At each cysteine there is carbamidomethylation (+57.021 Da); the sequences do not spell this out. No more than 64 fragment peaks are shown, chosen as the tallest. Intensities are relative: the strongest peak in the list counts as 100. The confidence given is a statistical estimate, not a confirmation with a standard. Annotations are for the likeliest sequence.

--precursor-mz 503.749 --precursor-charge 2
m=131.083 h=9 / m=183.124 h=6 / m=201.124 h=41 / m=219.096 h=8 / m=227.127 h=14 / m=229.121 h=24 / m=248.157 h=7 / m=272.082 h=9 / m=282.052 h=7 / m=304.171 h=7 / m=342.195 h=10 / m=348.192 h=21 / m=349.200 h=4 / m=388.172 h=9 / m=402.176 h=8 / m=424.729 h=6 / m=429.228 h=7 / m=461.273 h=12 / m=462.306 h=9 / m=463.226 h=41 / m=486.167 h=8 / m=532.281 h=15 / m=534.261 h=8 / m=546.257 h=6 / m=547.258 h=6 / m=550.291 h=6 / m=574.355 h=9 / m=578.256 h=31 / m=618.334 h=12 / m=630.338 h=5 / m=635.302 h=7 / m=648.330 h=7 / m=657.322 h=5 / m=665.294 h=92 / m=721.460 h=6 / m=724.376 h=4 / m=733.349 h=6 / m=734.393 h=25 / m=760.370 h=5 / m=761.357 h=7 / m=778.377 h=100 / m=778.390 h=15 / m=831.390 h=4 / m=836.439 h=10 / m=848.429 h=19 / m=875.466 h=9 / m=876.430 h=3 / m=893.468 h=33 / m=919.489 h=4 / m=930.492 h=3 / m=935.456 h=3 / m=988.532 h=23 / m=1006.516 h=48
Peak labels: a2 = 201.124 | b2 = 229.121 | b4 = 429.228 | y5 = 463.226 | y6 = 578.256 | y7 = 665.294 | y8-H2O = 760.370 | y8-NH3 = 761.357 | y8 = 778.377
Candidate peptides:
1) DILSDGGSSR | good
Elemental formula: C39H67N13O18
Backbone bonds with an ion: 4 of 9
Observed mass: 1005.483 Da
Order taken from the database: D1-I2, G6-R10

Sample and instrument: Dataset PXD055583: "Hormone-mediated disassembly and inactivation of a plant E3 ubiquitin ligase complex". The specimen is from Arabidopsis thaliana. Samples loaded on concentrator gel, in-gel trypsin digestion (Bruker Proteineer); nanoLC on BEH C18 column, 150 min gradient; TripleTOF 5600, positive ESI, information-dependent acquisition. Protease for the digest: trypsin. Instrument used: TripleTOF 5600.